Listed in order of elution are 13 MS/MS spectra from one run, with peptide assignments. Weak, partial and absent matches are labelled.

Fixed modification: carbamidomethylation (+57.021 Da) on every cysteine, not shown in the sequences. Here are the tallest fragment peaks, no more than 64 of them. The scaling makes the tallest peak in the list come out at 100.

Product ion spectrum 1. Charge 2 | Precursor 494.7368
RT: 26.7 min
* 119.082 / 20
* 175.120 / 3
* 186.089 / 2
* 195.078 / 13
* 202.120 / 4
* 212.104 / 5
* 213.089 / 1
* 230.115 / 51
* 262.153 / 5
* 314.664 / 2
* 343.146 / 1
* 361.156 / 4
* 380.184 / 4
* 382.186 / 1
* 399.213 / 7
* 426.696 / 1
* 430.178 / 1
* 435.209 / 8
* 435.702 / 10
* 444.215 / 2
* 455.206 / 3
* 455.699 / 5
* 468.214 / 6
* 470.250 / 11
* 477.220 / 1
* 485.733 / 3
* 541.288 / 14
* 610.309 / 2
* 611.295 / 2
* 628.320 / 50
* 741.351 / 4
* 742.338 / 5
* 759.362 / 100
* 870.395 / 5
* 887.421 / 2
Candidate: TQMSAAHSR 99%
Ion assignments:
* 175.120 = y_1
* 262.153 = y_2
* 399.213 = y_3
* 470.250 = y_4
* 541.288 = y_5
* 628.320 = y_6
* 314.664 = y_6 2+
* 759.362 = y_7
* 380.184 = y_7 2+
* 887.421 = y_8
* 444.215 = y_8 2+
* 230.115 = b_2
* 361.156 = b_3
* 382.186 = y_3-NH3
* 610.309 = y_6-H2O
* 611.295 = y_6-NH3
* 741.351 = y_7-H2O
* 742.338 = y_7-NH3
* 870.395 = y_8-NH3
* 435.209 = y_8-H2O 2+
* 435.702 = y_8-NH3 2+
* 212.104 = b_2-H2O
* 213.089 = b_2-NH3
* 343.146 = b_3-H2O
* 430.178 = b_4-H2O
* 202.120 = a_2
* 485.733 = prec-H2O 2+

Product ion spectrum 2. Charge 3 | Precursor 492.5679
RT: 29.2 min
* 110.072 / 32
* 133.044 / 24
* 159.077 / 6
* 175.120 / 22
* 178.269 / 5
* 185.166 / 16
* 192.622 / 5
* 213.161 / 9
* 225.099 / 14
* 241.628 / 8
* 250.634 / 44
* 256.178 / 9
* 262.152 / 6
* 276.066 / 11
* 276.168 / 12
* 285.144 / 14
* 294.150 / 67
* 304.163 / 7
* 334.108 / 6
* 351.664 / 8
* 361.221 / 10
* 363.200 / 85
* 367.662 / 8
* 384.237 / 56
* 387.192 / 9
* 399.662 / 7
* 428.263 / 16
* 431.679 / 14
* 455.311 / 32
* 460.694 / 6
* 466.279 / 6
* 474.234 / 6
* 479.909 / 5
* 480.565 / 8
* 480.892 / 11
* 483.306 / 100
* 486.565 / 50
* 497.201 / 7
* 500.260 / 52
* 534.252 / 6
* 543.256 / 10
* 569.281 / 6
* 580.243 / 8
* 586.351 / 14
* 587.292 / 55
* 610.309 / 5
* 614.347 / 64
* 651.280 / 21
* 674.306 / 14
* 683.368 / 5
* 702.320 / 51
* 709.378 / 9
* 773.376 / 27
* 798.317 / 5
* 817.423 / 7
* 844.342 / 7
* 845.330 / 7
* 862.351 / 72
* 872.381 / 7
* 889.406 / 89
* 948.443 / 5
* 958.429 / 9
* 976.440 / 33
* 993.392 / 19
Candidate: RVQVMCDSHSTR 99%
Ion assignments:
* 175.120 = y_1
* 276.168 = y_2
* 363.200 = y_3
* 500.260 = y_4
* 250.634 = y_4 2+
* 587.292 = y_5
* 294.150 = y_5 2+
* 702.320 = y_6
* 351.664 = y_6 2+
* 862.351 = y_7
* 431.679 = y_7 2+
* 993.392 = y_8
* 497.201 = y_8 2+
* 256.178 = b_2
* 384.237 = b_3
* 192.622 = b_3 2+
* 483.306 = b_4
* 614.347 = b_5
* 889.406 = b_7
* 976.440 = b_8
* 241.628 = y_4-H2O 2+
* 569.281 = y_5-H2O
* 285.144 = y_5-H2O 2+
* 844.342 = y_7-H2O
* 845.330 = y_7-NH3
* 466.279 = b_4-NH3
* 872.381 = b_7-NH3
* 958.429 = b_8-H2O
* 455.311 = a_4
* 586.351 = a_5
* 948.443 = a_8
* 486.565 = prec-H2O 3+
* 225.099 = internal SH
* 276.066 = internal CD
* 110.072 = immonium H
* 133.044 = immonium C(cam)
Probably co-isolated: DAM(+15.99)AEEM(+15.99)R, 2+, precursor 492.69. Ions: b_3 334.108, y_4 580.243, y_5 651.280, y_6 798.317

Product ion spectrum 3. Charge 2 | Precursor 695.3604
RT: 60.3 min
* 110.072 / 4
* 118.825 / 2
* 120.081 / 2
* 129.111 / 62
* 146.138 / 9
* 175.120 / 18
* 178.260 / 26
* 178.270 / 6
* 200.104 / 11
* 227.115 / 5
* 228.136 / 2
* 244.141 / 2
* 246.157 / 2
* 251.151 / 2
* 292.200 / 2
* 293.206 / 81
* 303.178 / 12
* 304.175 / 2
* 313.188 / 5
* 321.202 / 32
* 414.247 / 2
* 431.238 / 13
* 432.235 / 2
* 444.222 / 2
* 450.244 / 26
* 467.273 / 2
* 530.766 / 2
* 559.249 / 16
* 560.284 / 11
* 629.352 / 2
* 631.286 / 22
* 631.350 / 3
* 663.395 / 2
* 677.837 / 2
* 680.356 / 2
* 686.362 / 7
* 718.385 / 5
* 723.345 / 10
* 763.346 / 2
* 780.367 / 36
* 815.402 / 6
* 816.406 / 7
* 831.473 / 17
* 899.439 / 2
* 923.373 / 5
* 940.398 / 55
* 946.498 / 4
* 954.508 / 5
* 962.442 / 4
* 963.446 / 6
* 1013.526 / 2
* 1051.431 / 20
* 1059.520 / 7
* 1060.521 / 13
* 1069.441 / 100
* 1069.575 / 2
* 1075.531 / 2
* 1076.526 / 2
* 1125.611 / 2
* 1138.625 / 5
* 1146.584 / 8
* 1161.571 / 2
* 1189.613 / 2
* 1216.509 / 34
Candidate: SRAEDIAGQLSSR 90%
Ion assignments:
* 175.120 = y_1
* 718.385 = y_7
* 831.473 = y_8
* 946.498 = y_9
* 1146.584 = y_11
* 244.141 = b_2
* 444.222 = b_4
* 559.249 = b_5
* 227.115 = b_2-NH3
* 686.362 = prec-H2O 2+
Probably co-isolated: AQLLM(+15.99)GQESPAAR, 2+, precursor 694.36. Ions: b_2 200.104, y_2 246.157, b_3 313.188, y_4 414.247, y_8 815.402, y_9 962.442, y_10 1075.531

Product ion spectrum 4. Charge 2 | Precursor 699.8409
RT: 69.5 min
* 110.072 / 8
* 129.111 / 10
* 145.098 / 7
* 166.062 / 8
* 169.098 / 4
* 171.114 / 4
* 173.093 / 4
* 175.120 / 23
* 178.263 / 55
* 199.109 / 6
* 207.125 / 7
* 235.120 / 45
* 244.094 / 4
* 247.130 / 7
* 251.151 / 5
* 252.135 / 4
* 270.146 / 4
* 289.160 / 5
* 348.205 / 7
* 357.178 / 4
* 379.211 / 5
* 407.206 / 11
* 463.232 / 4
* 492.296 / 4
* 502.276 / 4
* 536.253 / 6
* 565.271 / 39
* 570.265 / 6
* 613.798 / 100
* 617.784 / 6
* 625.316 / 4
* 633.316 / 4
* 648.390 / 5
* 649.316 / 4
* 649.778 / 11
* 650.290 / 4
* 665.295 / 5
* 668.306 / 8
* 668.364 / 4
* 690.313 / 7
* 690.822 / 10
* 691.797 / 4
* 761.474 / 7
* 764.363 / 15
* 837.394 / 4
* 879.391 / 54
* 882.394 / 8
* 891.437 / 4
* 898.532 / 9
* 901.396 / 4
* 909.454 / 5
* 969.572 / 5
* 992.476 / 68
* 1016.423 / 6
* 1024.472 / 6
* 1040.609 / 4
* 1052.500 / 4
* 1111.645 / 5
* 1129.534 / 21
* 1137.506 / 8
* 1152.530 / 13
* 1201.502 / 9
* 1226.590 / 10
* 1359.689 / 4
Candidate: TAPHIDVEETMR 99%
Ion assignments:
* 175.120 = y_1
* 536.253 = y_4
* 665.295 = y_5
* 764.363 = y_6
* 879.391 = y_7
* 1129.534 = y_9
* 565.271 = y_9 2+
* 1226.590 = y_10
* 613.798 = y_10 2+
* 649.316 = y_11 2+
* 173.093 = b_2
* 270.146 = b_3
* 407.206 = b_4
* 992.476 = b_9
* 252.135 = b_3-H2O
* 502.276 = b_5-H2O
* 145.098 = a_2
* 379.211 = a_4
* 169.098 = internal AP
* 207.125 = internal PH-CO
* 235.120 = internal PH
* 251.151 = internal HI
* 348.205 = internal PHI
* 463.232 = internal PHID
* 110.072 = immonium H

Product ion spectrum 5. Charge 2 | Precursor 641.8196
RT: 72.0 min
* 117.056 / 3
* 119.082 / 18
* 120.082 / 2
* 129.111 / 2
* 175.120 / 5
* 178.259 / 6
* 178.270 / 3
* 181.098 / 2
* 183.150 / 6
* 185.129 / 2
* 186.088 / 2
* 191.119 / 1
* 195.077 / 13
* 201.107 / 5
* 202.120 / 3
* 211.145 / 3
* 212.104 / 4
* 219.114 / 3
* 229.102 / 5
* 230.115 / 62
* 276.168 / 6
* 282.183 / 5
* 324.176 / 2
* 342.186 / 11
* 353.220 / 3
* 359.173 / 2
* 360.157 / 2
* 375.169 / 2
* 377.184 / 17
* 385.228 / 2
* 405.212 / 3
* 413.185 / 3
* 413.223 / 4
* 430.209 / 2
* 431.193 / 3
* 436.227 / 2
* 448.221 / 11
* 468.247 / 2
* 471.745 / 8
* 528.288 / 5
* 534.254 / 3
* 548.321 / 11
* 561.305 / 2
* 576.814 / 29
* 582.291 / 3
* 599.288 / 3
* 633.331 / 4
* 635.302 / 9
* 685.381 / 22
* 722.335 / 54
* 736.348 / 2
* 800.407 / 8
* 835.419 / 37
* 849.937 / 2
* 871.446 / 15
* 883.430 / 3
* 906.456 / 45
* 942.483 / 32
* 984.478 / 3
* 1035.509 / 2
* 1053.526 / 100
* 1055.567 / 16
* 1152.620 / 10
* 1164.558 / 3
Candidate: TQFAISTEETR 99%
Ion assignments:
* 175.120 = y_1
* 276.168 = y_2
* 405.212 = y_3
* 534.254 = y_4
* 635.302 = y_5
* 722.335 = y_6
* 835.419 = y_7
* 906.456 = y_8
* 1053.526 = y_9
* 230.115 = b_2
* 377.184 = b_3
* 448.221 = b_4
* 561.305 = b_5
* 1035.509 = y_9-H2O
* 1164.558 = y_10-NH3
* 582.291 = y_10-H2O 2+
* 212.104 = b_2-H2O
* 359.173 = b_3-H2O
* 360.157 = b_3-NH3
* 430.209 = b_4-H2O
* 431.193 = b_4-NH3
* 202.120 = a_2
* 185.129 = internal AI
* 191.119 = internal FA-CO
* 219.114 = internal FA
* 120.082 = immonium F
Probably co-isolated: MPIAADHPLYR, 2+, precursor 642.33. Ions: b_2 229.102, b_3 342.186, b_4 413.223, y_4 548.321, b_6 599.288, y_5 685.381, b_7 736.348, y_6 800.407, y_7 871.446, y_8 942.483, y_9 1055.567, y_10 1152.620

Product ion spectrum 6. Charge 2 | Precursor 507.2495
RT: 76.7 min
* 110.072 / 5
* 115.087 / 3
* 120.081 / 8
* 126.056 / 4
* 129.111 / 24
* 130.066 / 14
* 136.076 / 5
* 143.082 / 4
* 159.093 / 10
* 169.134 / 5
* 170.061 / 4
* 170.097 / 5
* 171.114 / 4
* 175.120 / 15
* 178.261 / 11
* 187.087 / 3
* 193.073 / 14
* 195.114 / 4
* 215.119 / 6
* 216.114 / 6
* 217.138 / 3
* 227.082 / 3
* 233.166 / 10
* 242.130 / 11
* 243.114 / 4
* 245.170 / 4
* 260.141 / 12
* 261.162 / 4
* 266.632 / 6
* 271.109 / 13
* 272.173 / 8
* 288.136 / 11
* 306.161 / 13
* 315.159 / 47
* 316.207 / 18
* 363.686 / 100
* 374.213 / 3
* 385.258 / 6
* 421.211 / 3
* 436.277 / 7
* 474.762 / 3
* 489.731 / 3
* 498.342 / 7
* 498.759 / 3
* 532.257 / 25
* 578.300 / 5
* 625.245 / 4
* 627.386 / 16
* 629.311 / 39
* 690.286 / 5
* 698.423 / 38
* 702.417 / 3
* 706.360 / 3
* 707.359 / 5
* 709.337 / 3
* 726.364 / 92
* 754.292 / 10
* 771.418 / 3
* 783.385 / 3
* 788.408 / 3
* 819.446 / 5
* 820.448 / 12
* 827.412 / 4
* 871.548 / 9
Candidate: WTPPPEMR 99%
Ion assignments:
* 175.120 = y_1
* 306.161 = y_2
* 532.257 = y_4
* 266.632 = y_4 2+
* 629.311 = y_5
* 315.159 = y_5 2+
* 726.364 = y_6
* 363.686 = y_6 2+
* 827.412 = y_7
* 288.136 = b_2
* 709.337 = y_6-NH3
* 260.141 = a_2
* 195.114 = internal PP
* 421.211 = internal PPPE
* 159.093 = immonium W

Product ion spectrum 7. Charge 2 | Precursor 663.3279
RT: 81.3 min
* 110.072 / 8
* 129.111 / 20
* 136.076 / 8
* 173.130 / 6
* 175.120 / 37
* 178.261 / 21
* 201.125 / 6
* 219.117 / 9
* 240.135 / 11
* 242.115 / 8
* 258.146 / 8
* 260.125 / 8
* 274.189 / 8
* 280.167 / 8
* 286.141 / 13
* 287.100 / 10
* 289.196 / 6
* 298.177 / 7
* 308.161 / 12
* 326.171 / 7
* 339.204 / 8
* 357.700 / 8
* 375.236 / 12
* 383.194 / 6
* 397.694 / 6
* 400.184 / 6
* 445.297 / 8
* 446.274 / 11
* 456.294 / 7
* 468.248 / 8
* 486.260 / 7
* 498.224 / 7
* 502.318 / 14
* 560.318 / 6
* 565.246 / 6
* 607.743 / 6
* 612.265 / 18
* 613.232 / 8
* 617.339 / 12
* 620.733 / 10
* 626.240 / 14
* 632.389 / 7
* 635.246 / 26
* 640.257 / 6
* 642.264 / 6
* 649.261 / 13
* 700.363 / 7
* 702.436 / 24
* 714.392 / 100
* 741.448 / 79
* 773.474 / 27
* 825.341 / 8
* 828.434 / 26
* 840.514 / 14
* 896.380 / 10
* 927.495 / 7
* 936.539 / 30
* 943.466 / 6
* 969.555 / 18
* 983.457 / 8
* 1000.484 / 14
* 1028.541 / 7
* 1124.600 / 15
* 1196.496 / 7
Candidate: (-17.03)-QTIGDNPGNATVR 99%
Ion assignments:
* 175.120 = y_1
* 274.189 = y_2
* 375.236 = y_3
* 446.274 = y_4
* 560.318 = y_5
* 617.339 = y_6
* 714.392 = y_7
* 357.700 = y_7 2+
* 828.434 = y_8
* 943.466 = y_9
* 1000.484 = y_10
* 326.171 = b_3
* 383.194 = b_4
* 498.224 = b_5
* 612.265 = b_6
* 983.457 = y_10-NH3
* 308.161 = b_3-H2O
* 298.177 = a_3
* 286.141 = internal IGD
* 287.100 = internal GDN
* 400.184 = internal IGDN

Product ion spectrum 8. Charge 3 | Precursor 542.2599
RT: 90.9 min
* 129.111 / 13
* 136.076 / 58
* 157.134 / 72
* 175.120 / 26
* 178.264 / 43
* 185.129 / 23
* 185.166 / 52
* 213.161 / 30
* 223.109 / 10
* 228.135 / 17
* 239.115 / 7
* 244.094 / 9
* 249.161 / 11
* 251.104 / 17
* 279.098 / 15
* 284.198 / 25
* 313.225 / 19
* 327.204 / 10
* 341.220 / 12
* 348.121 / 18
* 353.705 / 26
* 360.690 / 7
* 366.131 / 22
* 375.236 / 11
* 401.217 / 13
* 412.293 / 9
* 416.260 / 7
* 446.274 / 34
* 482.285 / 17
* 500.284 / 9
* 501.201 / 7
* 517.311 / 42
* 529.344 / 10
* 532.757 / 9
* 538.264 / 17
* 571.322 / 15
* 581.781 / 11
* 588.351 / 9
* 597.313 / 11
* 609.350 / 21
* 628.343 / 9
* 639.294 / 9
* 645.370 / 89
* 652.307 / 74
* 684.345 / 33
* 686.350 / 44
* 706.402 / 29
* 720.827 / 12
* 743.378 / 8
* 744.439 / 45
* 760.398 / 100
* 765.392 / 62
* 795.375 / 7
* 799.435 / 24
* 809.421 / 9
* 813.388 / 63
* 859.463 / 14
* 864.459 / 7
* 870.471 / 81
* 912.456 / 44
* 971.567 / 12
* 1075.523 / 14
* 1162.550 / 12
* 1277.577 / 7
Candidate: ALYDSYVESDGHIR 99%
Ion assignments:
* 175.120 = y_1
* 482.285 = y_4
* 597.313 = y_5
* 684.345 = y_6
* 813.388 = y_7
* 912.456 = y_8
* 1075.523 = y_9
* 538.264 = y_9 2+
* 1162.550 = y_10
* 581.781 = y_10 2+
* 1277.577 = y_11
* 639.294 = y_11 2+
* 720.827 = y_12 2+
* 185.129 = b_2
* 795.375 = y_7-H2O
* 157.134 = a_2
* 348.121 = internal YDS-H2O
* 366.131 = internal YDS
* 136.076 = immonium Y
Probably co-isolated: THADLNLVDQAATVR, 3+, precursor 541.95. Ions: b_2 239.115, y_3 375.236, y_4 446.274, y_5 517.311, y_6 645.370, b_6 652.307, y_7 760.398, b_7 765.392, y_8 859.463, b_8 864.459

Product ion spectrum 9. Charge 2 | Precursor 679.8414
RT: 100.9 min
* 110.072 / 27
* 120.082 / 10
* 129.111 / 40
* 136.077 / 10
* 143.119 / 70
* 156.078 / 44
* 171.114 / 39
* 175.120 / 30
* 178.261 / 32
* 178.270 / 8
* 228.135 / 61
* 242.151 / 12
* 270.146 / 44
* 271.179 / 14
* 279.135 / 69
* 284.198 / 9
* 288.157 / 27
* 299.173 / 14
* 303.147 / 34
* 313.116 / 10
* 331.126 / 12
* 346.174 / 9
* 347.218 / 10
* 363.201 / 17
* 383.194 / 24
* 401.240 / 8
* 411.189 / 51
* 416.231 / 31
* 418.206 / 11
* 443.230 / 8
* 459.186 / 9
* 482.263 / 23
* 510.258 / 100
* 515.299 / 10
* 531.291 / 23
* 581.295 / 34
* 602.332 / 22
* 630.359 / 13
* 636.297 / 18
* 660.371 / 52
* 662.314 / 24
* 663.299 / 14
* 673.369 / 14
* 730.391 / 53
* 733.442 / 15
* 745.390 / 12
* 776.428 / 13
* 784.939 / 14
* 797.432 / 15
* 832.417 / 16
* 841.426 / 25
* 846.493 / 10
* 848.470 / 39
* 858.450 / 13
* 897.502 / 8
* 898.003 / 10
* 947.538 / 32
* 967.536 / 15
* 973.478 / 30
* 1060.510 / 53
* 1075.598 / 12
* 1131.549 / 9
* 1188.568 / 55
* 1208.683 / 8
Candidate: AVGASDQGASVLFH 99%
Ion assignments:
* 156.078 = y_1
* 303.147 = y_2
* 416.231 = y_3
* 515.299 = y_4
* 602.332 = y_5
* 673.369 = y_6
* 730.391 = y_7
* 858.450 = y_8
* 973.478 = y_9
* 1060.510 = y_10
* 1131.549 = y_11
* 1188.568 = y_12
* 171.114 = b_2
* 228.135 = b_3
* 299.173 = b_4
* 841.426 = y_8-NH3
* 143.119 = a_2
* 271.179 = a_4
* 313.116 = internal SDQ-H2O
* 331.126 = internal SDQ
* 110.072 = immonium H
* 120.082 = immonium F

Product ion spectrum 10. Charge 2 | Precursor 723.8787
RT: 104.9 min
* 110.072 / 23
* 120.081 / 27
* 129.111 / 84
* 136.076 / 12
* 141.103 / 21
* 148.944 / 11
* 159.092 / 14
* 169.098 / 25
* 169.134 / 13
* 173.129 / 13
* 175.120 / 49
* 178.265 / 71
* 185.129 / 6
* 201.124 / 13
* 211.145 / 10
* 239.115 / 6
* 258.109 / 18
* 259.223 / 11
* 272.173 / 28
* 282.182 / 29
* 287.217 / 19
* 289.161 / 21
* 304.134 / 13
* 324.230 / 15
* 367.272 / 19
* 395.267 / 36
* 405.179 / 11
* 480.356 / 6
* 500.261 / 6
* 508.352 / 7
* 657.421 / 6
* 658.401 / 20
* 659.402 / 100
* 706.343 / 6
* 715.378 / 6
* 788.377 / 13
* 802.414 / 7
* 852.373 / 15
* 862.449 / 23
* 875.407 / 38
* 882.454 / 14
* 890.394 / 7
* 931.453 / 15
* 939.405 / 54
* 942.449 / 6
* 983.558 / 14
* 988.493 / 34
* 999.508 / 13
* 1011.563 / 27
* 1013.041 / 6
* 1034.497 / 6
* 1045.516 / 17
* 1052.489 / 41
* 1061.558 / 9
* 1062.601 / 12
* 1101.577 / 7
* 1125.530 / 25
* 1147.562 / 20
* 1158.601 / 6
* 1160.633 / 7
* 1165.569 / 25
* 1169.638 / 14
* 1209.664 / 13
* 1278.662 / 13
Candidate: APLLISSM(+15.99)TGGMPR 80% / APLLISSMTGGM(+15.99)PR 15%
Ion assignments for the leading candidate:
* 175.120 = y_1
* 272.173 = y_2
* 852.373 = y_8
* 939.405 = y_9
* 1052.489 = y_10
* 1165.569 = y_11
* 1278.662 = y_12
* 169.098 = b_2
* 282.182 = b_3
* 395.267 = b_4
* 508.352 = b_5
* 788.377 = y_8-CH4SO
* 875.407 = y_9-CH4SO
* 988.493 = y_10-CH4SO
* 1101.577 = y_11-CH4SO
* 1147.562 = y_11-H2O
* 141.103 = a_2
* 367.272 = a_4
* 480.356 = a_5
* 324.230 = internal PLL

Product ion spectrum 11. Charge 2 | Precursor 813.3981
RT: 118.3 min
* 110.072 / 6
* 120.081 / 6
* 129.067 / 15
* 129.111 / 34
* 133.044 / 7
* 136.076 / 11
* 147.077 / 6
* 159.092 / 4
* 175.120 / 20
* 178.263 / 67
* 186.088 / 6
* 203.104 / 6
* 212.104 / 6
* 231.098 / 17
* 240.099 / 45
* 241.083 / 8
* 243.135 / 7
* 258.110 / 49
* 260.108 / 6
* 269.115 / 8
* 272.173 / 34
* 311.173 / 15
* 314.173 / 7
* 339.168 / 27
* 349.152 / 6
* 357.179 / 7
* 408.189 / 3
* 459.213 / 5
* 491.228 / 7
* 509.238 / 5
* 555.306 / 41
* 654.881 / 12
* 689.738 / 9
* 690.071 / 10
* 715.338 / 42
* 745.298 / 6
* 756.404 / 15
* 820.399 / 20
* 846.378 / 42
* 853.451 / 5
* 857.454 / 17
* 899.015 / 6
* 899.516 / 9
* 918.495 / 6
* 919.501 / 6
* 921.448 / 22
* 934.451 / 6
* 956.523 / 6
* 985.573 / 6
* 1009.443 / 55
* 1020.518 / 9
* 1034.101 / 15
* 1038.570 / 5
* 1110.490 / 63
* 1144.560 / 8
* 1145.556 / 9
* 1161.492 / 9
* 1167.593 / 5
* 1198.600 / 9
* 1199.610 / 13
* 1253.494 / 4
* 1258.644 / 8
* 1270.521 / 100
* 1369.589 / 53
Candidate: TELDFVTPTGATAM(+15.99)R 90%
Ion assignments:
* 175.120 = y_1
* 820.399 = y_8
* 921.448 = y_9
* 1020.518 = y_10
* 1167.593 = y_11
* 231.098 = b_2
* 459.213 = b_4
* 756.404 = y_8-CH4SO
* 857.454 = y_9-CH4SO
* 956.523 = y_10-CH4SO
* 203.104 = a_2
* 120.081 = immonium F
Probably co-isolated: EQVCTYMCPWPR, 2+, precursor 813.85. Ions: b_2 258.110, y_2 272.173, b_3 357.179, y_4 555.306, y_5 715.338, y_6 846.378, y_7 1009.443, y_8 1110.490, y_9 1270.521, y_10 1369.589

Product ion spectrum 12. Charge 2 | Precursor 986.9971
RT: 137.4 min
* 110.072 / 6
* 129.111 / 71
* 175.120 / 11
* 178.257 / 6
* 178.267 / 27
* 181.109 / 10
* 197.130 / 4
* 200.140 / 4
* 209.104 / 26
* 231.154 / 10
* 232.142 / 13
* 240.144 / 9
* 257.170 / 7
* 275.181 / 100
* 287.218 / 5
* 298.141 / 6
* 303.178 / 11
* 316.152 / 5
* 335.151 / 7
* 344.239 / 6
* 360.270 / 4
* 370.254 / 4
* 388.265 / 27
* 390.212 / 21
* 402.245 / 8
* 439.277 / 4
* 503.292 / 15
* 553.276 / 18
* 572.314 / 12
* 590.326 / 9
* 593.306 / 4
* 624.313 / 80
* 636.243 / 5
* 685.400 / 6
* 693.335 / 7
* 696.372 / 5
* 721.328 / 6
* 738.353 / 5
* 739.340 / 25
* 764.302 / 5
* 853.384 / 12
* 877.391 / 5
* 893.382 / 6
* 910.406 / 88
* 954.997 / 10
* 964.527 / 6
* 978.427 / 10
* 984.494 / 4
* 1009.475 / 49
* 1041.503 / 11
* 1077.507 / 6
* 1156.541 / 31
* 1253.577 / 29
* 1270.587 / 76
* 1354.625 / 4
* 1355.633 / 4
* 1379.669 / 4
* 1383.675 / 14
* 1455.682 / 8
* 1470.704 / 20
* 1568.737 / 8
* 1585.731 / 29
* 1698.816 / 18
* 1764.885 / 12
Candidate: HAPVLTTPDGLYDEFAAR 99%
Ion assignments:
* 175.120 = y_1
* 593.306 = y_5
* 984.494 = y_8
* 1041.503 = y_9
* 1156.541 = y_10
* 1253.577 = y_11
* 1354.625 = y_12
* 1455.682 = y_13
* 1764.885 = y_16
* 209.104 = b_2
* 853.384 = y_7-H2O
* 181.109 = a_2
* 110.072 = immonium H
* 1355.633 = y_12 M+1

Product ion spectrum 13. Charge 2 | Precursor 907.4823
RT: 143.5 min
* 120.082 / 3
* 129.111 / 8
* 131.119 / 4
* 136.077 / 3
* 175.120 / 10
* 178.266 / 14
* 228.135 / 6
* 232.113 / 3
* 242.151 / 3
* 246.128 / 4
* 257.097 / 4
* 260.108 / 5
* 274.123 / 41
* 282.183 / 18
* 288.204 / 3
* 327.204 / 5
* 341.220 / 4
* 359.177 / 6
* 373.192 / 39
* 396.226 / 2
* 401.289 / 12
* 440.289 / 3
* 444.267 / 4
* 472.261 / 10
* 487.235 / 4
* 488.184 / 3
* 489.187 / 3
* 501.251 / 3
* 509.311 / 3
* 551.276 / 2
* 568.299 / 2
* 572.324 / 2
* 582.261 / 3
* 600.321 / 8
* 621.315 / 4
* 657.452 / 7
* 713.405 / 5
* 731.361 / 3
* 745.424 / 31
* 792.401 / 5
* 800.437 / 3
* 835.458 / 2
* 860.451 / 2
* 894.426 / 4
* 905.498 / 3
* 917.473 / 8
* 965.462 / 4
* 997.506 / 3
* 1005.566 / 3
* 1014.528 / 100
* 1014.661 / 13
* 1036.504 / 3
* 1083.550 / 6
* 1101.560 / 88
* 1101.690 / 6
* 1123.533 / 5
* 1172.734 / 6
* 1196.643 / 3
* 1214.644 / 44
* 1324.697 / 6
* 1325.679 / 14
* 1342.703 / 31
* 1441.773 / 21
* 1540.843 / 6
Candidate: LCVVQLSPGDGTADIIR 99%
Ion assignments:
* 175.120 = y_1
* 288.204 = y_2
* 401.289 = y_3
* 745.424 = y_7
* 860.451 = y_8
* 917.473 = y_9
* 1014.528 = y_10
* 1101.560 = y_11
* 1214.644 = y_12
* 1342.703 = y_13
* 1441.773 = y_14
* 1540.843 = y_15
* 274.123 = b_2
* 373.192 = b_3
* 472.261 = b_4
* 600.321 = b_5
* 713.405 = b_6
* 800.437 = b_7
* 997.506 = y_10-NH3
* 1083.550 = y_11-H2O
* 1196.643 = y_12-H2O
* 1324.697 = y_13-H2O
* 1325.679 = y_13-NH3
* 246.128 = a_2
* 444.267 = a_4
* 572.324 = a_5
* 228.135 = internal VQ
* 232.113 = internal CV-CO
* 242.151 = internal QL
* 260.108 = internal CV
* 327.204 = internal VVQ
* 341.220 = internal VQL
* 359.177 = internal CVV
* 440.289 = internal VVQL
* 487.235 = internal CVVQ

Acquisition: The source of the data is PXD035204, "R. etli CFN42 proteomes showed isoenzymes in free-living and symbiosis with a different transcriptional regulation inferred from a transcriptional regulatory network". The sample was sourced from Rhizobium etli CFN 42. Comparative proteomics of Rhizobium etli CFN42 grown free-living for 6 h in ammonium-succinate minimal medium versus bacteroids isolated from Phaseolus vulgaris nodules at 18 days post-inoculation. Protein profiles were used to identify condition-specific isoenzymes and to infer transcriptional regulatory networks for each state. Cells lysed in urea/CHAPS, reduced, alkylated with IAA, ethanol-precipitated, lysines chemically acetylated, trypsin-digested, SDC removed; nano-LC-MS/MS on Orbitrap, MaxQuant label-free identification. The sample: strain: CFN42; material: bacteroids from root nodules; setting: symbiosis with Phaseolus vulgaris; time: 18 days post-inoculation. Enzyme used for proteolysis: trypsin. Measured on LTQ (HCD).